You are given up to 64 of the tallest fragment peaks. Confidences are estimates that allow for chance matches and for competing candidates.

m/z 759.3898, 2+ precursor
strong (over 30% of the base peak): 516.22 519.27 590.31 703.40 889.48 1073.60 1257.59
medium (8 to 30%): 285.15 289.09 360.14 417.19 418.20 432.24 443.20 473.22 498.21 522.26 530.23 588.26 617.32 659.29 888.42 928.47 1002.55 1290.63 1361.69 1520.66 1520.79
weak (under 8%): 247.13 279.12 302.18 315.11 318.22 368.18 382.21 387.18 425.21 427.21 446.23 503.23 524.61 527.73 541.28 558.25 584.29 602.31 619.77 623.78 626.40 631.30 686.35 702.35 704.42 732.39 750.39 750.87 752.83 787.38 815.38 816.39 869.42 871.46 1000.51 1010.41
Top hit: GVAGC[Carbamidomethyl]ALWLASDLGK (confidence 99%)
Theoretical neutral mass: 1516.7708 Da; Error: -3.8 ppm; Share of listed intensity explained: 55%; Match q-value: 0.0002; Protein: Enoyl-[acyl-carrier-protein] reductase [NADH] (fabI, A0A0H3CEH0); Protein positions: 233-247; Organism: Caulobacter vibrioides; Termini: one end was not made by the enzyme; Order not shown by the fragments: G1-V2, D12-K15
Identified fragments:
m/z 285.15: b4
m/z 432.24: y4
m/z 498.21: b6-H2O
m/z 516.22: b6
m/z 519.27: y5
m/z 590.31: y6
m/z 617.32: y11²⁺
m/z 703.40: y7
m/z 750.39: p-H2O²⁺
m/z 750.87: p-NH3²⁺
m/z 815.38: b8
m/z 871.46: y8-H2O
m/z 889.48: y8
m/z 928.47: b9
m/z 1002.55: y9
m/z 1073.60: y10
m/z 1290.63: y12
m/z 1361.69: y13

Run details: Derived from Caulobacter vibrioides NA1000. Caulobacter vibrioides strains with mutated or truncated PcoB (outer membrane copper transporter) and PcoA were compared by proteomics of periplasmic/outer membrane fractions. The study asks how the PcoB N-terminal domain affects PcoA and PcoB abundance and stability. Experimental condition: strain: NA1000; medium: PYE. The digest was prepared with trypsin. Spectrometer: timsTOF Pro.